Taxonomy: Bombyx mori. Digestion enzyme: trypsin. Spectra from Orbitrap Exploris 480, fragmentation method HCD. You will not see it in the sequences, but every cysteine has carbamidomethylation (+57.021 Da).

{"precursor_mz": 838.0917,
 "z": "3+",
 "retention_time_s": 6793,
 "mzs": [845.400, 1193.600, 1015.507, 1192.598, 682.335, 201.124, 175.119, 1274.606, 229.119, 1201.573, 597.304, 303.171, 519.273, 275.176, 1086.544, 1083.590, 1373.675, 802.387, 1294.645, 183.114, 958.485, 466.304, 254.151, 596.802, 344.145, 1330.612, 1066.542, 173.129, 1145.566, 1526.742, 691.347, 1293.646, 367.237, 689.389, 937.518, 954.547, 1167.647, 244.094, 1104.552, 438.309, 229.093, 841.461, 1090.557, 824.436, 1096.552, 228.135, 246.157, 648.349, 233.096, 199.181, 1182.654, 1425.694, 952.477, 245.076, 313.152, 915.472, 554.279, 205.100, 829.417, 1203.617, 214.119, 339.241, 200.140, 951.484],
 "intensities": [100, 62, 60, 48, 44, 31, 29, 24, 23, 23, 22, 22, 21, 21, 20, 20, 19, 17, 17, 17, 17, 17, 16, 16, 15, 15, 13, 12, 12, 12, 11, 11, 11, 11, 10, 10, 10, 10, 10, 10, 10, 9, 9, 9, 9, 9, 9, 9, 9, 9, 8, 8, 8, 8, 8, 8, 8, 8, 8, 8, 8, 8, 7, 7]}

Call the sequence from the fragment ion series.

Given a precursor m/z of 838.0917 and a charge of 3+, the neutral mass equals 2511.253 Da.

Here is the y series, read from the C-terminus and starting from water plus a proton (19.018):
y1 175.119: +156.101 = R
y2 246.157: +71.038 = A
y4 519.273: +273.116 = a gap, perhaps C(+57.02) + L/I, or S + W
y5 682.335: +163.062 = Y
y6 845.400: +163.065 = Y
y7 958.485: +113.085 = L/I
y8 1015.507: +57.022 = G
y9 1086.544: +71.037 = A
y10 1201.573: +115.029 = D
y11 1330.612: +129.039 = E
From the final y ion to the full peptide (MH+): 1181.65 = an unassigned stretch

b series, read from the N-terminus, beginning at a proton (1.007):
b? 254.151: +253.144 = a gap, perhaps P + R
b? 367.237: +113.086 = L/I
b? 466.304: +99.067 = V
b? 841.461: +375.157 = an unassigned stretch
b? 954.547: +113.086 = L/I
b? 1083.590: +129.043 = E
b? 1182.654: +99.064 = V

Reading, N- to C-terminus: [253.144]LV[375.157]LEVEDAGLYY[273.116]AR (unresolved stretches are given as masses). Any L could be I.

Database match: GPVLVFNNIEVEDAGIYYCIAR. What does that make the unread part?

Gap 253.144 -> GPV (253.143)
Gap 375.157 -> FNN (375.154)
Gap 273.116 -> C(cam)I (273.115)
Total: 2511.247 Da calculated, 2511.253 Da from the precursor.

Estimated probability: 99%
Fragment assignments: y1 175.12 | int NI-CO 200.14 | int EV-CO 201.12 | int NI 228.14 | int NN 229.09 | int EV 229.12 | int DAG 244.09 | int ED 245.08 | y2 246.16 | b3 254.15 | a4 339.24 | int VED 344.15 | b4 367.24 | a5 438.31 | b5 466.30 | y4 519.27 | y5 682.34 | b8-NH3 824.44 | b8 841.46 | y6 845.40 | b9-NH3 937.52 | b9 954.55 | y7 958.49 | y8 1015.51 | b10 1083.59 | y9 1086.54 | b11 1182.65 | y10 1201.57 | y11 1330.61